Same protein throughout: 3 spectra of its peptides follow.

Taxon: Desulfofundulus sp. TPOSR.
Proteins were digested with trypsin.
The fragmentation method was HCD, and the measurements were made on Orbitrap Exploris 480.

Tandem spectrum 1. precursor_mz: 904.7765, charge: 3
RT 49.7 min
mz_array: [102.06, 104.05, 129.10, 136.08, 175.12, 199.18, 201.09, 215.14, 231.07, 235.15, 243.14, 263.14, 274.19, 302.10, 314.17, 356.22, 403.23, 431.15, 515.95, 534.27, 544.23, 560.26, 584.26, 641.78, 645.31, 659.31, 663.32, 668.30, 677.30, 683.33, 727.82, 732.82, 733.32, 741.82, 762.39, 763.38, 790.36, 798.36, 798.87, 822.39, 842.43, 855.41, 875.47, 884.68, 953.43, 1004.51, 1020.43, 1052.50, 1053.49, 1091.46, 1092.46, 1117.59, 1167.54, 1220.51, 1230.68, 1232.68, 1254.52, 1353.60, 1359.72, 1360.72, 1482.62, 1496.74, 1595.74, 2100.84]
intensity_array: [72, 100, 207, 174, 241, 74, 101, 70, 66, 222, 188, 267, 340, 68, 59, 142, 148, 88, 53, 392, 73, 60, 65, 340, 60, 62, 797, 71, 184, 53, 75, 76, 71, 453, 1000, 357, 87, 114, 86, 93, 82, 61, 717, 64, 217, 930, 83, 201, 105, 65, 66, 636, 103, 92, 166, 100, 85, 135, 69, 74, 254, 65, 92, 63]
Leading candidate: VYMNKADMVDDAELLELVEMEVR [0.99]
What each peak is: 762.39 (y6); 1004.51 (y8); 663.32 (y5); 875.47 (y7); 1117.59 (y9); 741.82 (b13++); 534.27 (y4); 641.78 (b11++); 274.19 (y2); 263.14 (b2); 1482.62 (b13); 175.12 (y1); 235.15 (a2); 953.43 (b8); 1052.50 (b9); 243.14 (int EL); 677.30 (b12++); 136.08 (imm. Y); 1230.68 (y10); 403.23 (y3); 356.22 (int ELL); 1353.60 (b12); 798.36 (b14++); 1167.54 (b10); 201.09 (int AE); 104.05 (imm. M); 822.39 (b7); 1595.74 (b14); 431.15 (int DDAE); 732.82 (b13-H2O++); 1360.72 (y11 M+1); 102.06 (imm. E); 733.32 (b13-NH3++); 668.30 (b12-H2O++); 215.14 (int EL-CO); 1359.72 (y11); 302.10 (int DDA); 584.26 (b10++); 645.31 (y5-H2O); 314.17 (int AEL)

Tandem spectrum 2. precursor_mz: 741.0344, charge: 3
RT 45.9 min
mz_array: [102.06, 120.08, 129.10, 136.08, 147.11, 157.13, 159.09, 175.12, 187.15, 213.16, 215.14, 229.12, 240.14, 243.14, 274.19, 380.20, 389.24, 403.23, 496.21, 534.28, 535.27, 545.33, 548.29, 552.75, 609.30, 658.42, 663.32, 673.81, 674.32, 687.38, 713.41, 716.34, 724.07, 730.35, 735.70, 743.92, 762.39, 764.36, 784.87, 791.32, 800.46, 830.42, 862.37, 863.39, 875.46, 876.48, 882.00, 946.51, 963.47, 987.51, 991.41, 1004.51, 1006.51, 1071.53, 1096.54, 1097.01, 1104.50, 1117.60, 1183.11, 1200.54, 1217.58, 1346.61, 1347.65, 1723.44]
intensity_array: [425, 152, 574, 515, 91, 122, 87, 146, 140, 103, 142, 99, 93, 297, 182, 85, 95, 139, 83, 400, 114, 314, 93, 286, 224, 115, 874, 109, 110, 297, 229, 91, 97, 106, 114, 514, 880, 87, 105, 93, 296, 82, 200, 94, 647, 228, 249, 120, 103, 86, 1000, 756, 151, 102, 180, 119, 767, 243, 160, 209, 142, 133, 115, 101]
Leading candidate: KADM(ox)VDDAELLELVEMEVR [0.99]
What each peak is: 991.41 (b9); 762.39 (y6); 663.32 (y5); 1104.50 (b10); 1004.51 (y8); 875.46 (y7); 102.06 (imm. E); 534.28 (y4); 243.14 (int EL); 552.75 (b10++); 1117.60 (y9); 609.30 (b11++); 1200.54 (b11-NH3); 862.37 (b8); 274.19 (y2); 175.12 (y1); 215.14 (int EL-CO); 1217.58 (b11); 403.23 (y3); 1346.61 (b12); 673.81 (b12++); 730.35 (b13++); 213.16 (int LV); 229.12 (int VE); 791.32 (b7); 496.21 (b9++)

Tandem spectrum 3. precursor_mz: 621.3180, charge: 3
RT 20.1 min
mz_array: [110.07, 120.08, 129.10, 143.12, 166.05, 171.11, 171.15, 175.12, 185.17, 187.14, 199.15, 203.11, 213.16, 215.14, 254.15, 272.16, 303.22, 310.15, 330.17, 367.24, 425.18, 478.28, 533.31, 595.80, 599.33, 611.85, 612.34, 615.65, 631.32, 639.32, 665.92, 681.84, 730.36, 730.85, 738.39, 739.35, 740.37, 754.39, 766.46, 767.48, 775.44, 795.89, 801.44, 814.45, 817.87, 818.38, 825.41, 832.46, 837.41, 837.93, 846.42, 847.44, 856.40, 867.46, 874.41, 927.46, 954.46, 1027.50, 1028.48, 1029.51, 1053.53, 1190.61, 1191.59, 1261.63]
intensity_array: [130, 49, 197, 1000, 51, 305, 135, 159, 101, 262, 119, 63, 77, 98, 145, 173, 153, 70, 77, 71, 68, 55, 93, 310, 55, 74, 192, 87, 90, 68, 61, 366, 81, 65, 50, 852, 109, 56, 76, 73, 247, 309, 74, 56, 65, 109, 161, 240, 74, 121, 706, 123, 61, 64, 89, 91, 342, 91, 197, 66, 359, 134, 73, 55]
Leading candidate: GITIN(deam)TAHVEYETEKR [0.99]
What each peak is: 143.12 (a2); 739.35 (y12++); 846.42 (y14++); 681.84 (y11++); 1053.53 (y8); 954.46 (y7); 595.80 (y9++); 795.89 (y13++); 171.11 (b2); 187.14 (int IT-CO); 272.16 (b3); 825.41 (y6); 175.12 (y1); 303.22 (y2); 254.15 (b3-H2O); 1190.61 (y9); 110.07 (imm. H); 215.14 (int IT); 533.31 (y4); 631.32 (y10++); 615.65 (precursor-NH3+++); 730.36 (y12-H2O++); 330.17 (int TIN(deam)); 837.41 (y14-H2O++); 367.24 (b4-H2O); 310.15 (int TAH); 425.18 (int N(deam)TAH); 730.85 (y12-NH3++); 1261.63 (y10)

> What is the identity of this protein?
Elongation factor Tu (tuf, A0A1M6M036, Desulfofundulus thermosubterraneus).

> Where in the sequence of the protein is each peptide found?
GITINTAHVEYETEKR (60-75), VYMNKADMVDDAELLELVEMEVR (133-155), KADMVDDAELLELVEMEVR (137-155).

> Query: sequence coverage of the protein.
10% coverage, from 39 of 400 residues.